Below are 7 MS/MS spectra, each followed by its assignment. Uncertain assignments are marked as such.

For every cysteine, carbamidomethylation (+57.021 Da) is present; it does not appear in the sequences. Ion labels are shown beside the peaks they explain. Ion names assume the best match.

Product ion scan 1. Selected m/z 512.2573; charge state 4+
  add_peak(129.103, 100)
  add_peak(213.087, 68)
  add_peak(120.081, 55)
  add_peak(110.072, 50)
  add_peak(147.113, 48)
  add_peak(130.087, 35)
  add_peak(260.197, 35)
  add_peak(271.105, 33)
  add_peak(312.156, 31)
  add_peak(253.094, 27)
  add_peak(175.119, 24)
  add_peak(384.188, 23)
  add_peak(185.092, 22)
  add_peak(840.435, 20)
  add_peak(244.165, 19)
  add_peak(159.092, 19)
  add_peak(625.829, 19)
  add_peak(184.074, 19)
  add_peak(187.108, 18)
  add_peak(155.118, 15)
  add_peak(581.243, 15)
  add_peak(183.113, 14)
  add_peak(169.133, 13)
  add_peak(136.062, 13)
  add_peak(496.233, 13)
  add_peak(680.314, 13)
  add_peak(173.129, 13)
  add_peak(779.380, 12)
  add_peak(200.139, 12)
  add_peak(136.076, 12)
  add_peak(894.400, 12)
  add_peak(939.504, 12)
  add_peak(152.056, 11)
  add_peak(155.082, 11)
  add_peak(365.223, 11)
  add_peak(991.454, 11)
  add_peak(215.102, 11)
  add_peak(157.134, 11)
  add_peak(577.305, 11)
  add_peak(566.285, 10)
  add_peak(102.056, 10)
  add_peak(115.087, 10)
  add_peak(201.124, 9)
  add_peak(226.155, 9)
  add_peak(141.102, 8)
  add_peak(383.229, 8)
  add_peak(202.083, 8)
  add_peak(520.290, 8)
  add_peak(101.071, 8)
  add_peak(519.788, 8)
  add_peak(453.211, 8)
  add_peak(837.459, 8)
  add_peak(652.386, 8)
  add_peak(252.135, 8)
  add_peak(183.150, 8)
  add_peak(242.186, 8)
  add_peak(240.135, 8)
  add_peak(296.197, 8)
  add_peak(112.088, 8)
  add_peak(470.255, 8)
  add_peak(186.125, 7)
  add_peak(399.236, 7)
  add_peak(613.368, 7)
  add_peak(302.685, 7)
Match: unknown

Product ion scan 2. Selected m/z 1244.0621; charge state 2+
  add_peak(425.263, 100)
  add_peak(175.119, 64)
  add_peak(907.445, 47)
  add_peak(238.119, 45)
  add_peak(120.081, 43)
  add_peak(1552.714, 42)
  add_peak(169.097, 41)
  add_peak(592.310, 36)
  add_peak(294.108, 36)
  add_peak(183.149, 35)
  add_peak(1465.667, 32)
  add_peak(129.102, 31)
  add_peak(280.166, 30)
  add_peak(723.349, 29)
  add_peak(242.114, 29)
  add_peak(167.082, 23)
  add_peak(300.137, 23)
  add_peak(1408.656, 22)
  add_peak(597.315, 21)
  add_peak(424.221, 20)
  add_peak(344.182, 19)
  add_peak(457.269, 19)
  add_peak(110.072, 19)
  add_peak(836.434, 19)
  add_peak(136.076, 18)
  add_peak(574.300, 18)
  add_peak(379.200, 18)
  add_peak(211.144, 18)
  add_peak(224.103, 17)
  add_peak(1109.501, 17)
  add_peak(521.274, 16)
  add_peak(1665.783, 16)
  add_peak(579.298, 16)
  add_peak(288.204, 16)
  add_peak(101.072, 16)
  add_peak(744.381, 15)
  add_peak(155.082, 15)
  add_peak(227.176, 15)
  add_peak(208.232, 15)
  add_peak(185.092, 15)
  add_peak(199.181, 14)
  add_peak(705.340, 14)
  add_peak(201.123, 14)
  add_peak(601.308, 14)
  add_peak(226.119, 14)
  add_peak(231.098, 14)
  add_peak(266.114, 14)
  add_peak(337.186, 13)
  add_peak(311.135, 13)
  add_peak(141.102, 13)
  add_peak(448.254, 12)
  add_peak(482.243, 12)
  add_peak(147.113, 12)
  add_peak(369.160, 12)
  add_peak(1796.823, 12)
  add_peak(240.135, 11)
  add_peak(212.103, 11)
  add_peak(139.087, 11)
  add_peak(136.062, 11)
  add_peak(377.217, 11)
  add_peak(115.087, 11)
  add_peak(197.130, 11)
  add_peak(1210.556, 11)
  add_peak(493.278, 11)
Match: no reliable match

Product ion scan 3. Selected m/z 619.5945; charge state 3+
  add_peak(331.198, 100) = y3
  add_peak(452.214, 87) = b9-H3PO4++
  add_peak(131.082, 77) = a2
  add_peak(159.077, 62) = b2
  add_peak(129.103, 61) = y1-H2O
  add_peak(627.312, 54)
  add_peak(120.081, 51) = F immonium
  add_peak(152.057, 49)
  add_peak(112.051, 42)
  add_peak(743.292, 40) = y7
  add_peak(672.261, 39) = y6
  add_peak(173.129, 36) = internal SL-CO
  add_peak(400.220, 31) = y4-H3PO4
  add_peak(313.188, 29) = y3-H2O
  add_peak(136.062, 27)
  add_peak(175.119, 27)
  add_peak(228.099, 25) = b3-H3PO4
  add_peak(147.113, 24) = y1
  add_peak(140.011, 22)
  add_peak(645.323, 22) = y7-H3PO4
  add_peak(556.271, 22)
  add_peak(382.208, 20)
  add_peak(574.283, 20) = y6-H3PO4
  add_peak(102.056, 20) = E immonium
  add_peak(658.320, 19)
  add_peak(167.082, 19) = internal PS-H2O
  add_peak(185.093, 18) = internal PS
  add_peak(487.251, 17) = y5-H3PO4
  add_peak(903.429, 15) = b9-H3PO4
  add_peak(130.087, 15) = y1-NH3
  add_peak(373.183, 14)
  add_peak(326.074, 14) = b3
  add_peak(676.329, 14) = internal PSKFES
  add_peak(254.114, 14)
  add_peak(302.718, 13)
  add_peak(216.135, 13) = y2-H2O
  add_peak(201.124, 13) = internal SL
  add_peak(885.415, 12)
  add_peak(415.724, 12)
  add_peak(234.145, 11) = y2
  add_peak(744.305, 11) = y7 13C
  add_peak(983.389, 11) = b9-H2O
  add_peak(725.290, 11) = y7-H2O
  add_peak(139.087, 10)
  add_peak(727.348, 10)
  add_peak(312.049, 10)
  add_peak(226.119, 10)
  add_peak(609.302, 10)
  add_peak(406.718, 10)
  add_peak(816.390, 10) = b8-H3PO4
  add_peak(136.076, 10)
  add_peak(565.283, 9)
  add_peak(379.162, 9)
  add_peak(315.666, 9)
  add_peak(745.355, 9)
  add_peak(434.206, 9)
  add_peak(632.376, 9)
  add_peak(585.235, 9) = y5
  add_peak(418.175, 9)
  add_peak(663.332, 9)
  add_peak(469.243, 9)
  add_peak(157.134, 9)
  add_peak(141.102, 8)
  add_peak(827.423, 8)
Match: SAS[Phospho]PSKFESLASSS[Phospho]PSK
Chance of being right: 0.85
Close rivals: none of these (0.15)

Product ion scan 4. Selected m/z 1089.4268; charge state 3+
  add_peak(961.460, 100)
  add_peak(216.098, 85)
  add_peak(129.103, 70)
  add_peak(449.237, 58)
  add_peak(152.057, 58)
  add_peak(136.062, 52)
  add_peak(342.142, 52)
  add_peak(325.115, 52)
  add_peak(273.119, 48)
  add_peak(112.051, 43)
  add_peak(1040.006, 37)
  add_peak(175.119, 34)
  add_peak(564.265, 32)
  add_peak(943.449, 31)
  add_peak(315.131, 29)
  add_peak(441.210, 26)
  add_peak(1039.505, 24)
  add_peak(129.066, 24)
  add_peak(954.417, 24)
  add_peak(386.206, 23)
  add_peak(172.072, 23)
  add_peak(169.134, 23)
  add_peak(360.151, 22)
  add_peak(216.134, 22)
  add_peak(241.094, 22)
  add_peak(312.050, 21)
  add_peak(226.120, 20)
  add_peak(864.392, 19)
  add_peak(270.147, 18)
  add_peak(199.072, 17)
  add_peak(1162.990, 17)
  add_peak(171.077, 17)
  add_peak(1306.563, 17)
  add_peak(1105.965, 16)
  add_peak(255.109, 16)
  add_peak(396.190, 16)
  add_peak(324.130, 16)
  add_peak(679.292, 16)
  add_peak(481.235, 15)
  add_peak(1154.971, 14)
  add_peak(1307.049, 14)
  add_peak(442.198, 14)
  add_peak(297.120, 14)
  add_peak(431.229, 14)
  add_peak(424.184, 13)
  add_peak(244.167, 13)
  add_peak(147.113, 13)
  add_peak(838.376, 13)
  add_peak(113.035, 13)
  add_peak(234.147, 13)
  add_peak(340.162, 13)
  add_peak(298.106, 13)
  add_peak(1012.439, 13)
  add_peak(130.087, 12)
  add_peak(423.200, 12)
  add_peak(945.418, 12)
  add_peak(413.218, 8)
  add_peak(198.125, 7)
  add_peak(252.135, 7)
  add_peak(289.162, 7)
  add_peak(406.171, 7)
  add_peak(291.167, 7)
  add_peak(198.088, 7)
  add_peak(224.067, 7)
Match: not identified

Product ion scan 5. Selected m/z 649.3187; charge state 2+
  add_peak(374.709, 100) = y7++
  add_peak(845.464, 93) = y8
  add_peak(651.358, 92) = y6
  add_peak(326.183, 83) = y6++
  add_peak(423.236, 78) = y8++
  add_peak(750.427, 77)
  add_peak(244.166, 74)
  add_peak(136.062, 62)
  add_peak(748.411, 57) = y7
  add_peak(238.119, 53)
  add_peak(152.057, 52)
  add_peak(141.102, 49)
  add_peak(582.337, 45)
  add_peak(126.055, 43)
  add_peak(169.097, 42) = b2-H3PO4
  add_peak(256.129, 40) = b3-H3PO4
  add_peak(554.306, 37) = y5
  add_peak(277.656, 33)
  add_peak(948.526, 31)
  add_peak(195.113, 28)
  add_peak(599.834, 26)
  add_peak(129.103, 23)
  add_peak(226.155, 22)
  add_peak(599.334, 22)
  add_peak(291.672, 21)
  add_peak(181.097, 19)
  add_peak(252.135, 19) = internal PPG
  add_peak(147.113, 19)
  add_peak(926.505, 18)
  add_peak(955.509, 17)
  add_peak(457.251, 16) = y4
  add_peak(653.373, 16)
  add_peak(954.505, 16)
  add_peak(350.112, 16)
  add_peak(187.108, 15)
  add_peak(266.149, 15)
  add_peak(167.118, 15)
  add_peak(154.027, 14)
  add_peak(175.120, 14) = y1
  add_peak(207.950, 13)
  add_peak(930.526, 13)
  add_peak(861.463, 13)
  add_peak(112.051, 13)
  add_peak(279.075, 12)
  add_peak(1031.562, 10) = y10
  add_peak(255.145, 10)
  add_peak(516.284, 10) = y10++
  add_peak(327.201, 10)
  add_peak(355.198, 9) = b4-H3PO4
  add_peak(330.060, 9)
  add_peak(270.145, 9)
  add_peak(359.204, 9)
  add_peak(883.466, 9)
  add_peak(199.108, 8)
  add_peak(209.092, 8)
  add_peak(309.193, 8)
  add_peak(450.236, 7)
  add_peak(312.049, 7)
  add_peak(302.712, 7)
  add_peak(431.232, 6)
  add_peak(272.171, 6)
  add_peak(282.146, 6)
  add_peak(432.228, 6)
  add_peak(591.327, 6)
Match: VS[Phospho]SVPPPPPGQR
Chance of being right: 0.60
Close rivals: VSS[Phospho]VPPPPPGQR (0.35)

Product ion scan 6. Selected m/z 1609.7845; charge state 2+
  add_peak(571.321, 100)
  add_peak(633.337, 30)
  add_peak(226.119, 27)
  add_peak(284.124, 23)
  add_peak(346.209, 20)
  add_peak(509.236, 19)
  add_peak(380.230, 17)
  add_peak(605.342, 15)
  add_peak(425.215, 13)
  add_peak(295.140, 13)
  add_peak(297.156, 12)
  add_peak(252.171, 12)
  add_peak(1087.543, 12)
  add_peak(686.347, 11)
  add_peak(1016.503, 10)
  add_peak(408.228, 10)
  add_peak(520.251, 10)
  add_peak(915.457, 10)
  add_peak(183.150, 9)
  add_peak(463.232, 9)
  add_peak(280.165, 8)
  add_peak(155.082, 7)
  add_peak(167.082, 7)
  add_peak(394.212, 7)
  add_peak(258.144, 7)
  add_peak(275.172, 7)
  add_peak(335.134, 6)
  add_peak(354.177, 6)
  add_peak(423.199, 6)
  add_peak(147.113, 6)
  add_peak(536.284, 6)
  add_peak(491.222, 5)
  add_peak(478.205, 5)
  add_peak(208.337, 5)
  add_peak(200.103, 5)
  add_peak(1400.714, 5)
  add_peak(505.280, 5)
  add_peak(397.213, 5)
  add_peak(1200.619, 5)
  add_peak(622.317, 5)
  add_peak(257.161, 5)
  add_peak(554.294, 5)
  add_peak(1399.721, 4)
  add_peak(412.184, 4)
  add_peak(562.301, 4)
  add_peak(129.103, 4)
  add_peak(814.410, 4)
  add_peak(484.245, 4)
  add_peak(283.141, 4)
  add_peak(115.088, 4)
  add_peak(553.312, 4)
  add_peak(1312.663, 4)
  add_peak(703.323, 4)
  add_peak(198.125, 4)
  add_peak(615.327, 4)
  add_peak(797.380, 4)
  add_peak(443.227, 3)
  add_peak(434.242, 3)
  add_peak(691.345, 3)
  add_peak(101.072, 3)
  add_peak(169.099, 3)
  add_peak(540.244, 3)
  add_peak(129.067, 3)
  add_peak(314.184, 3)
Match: not identified

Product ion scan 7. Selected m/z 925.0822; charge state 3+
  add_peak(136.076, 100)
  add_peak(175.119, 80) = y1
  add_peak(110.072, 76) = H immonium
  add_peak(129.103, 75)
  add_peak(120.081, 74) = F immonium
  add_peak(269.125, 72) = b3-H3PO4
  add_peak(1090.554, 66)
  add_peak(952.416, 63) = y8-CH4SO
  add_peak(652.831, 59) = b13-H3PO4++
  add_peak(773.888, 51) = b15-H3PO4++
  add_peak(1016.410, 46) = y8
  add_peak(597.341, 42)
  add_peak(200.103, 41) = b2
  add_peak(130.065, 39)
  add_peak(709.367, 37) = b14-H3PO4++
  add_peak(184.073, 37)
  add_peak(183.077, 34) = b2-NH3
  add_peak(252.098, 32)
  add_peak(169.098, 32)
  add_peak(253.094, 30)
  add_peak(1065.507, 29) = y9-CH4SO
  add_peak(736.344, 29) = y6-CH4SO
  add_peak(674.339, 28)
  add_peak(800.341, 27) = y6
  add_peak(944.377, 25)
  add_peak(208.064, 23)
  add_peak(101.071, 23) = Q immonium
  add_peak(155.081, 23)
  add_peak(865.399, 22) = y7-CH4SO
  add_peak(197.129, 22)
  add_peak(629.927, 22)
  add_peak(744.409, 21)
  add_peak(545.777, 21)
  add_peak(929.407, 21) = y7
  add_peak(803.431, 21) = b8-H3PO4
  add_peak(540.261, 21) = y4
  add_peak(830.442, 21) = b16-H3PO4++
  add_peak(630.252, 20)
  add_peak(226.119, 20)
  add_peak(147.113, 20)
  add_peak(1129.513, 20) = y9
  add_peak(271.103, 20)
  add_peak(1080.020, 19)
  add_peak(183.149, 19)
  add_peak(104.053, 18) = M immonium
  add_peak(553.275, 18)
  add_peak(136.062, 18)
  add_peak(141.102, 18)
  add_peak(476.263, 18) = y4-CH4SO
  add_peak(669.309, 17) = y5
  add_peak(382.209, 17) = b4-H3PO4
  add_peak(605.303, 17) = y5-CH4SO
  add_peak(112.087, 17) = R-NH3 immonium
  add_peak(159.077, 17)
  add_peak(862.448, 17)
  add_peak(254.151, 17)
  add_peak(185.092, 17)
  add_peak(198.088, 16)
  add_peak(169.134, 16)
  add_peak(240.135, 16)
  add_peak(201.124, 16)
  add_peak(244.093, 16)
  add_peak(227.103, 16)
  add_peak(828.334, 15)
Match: AQS[Phospho]LAGHRPSSTELEISEMEAM[Oxidation]FR
Chance of being right: 0.85
Close rivals: none of these (0.15)

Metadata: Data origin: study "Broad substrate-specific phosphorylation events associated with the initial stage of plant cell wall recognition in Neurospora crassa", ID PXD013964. Derived from Neurospora crassa. The instrument in this experiment was Q Exactive.